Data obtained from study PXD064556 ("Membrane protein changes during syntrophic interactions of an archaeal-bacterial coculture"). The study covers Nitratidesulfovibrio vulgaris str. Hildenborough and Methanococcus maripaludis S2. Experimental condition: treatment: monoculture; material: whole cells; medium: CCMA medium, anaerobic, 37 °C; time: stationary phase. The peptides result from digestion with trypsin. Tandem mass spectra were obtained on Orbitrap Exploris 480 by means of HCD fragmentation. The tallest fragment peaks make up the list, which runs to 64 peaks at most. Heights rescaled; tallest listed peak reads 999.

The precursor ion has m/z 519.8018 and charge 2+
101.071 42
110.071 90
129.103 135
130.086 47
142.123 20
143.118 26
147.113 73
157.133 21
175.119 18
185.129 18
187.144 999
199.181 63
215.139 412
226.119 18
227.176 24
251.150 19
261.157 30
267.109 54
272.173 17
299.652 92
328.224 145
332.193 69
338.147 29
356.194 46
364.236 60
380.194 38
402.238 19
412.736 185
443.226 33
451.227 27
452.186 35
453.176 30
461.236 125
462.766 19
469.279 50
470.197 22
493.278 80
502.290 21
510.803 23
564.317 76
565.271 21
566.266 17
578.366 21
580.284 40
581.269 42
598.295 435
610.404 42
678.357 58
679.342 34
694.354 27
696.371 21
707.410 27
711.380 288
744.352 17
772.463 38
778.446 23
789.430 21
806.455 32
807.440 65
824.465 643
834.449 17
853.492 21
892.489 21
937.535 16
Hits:
* TILIHEANK (confident)
Modified residues: none | Theoretical neutral mass: 1037.5869 Da | Precursor error: +2.0 ppm | Intensity explained: 85% | Cleavages seen: 8 of 8 | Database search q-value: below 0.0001 | Taxon: Methanococcus maripaludis | Measured neutral mass: 1037.589 Da | Residues the ladder does not order: none
Explained peaks:
- y1, 147.113
- y2, 261.157
- y3, 332.193
- y4, 461.236
- y5, 598.295
- y5++, 299.652
- y6, 711.380
- y6++, 356.194
- y7, 824.465
- y7++, 412.736
- y8++, 469.279
- b2, 215.139
- b3, 328.224
- b5, 578.366
- b6, 707.410
- b7, 778.446
- b8, 892.489
- y1-H2O, 129.103
- y1-NH3, 130.086
- y4-H2O, 443.226
- y5-H2O, 580.284
- y5-NH3, 581.269
- y6-NH3, 694.354
- y7-H2O, 806.455
- y7-NH3, 807.440
- a2, 187.144
- internal IL-CO, 199.181
- internal IL, 227.176
- internal IH, 251.150
- internal HE, 267.109
- internal HEA, 338.147
- internal LIH, 364.236
- internal IHE, 380.194
- internal LIHE, 493.278
- imm(H), 110.071